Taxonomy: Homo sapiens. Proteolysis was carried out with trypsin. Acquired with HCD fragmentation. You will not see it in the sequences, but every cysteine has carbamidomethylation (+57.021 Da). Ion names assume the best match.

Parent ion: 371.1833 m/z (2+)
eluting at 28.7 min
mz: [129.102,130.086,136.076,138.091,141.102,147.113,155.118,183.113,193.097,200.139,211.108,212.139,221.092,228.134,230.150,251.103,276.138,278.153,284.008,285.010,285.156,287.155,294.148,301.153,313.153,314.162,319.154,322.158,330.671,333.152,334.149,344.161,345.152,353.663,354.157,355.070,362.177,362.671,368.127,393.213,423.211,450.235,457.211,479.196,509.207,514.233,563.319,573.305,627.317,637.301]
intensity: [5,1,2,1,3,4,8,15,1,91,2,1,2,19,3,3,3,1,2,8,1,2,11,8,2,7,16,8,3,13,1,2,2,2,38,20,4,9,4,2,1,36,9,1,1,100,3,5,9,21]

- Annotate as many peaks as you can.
  y1 +K at 147.113 | y2 +M[Oxidation] at 294.148 | y3 +Y at 457.211 | y4 +G at 514.233 | y5 +L at 627.317 | y5++ at 314.162 | b2 +NL at 228.134 | b3 +G at 285.156 | y1-H2O at 129.102 | y1-NH3 at 130.086 | y2-CH4SO at 230.150 | y2-H2O at 276.138 | y3-CH4SO at 393.213 | y4-CH4SO at 450.235 | y5-CH4SO at 563.319 | b2-NH3 at 211.108 | a2 at 200.139 | prec-H2O++ at 362.177 | prec-NH3++ at 362.671 | int. GY-CO at 193.097 | int. GY at 221.092 | int. GYM[Oxidation] at 368.127 | Y immonium at 136.076

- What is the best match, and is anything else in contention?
  NLGYM[Oxidation]K
Probability correct: 99%

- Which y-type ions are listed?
  y1, y2, y3, y4 and y5.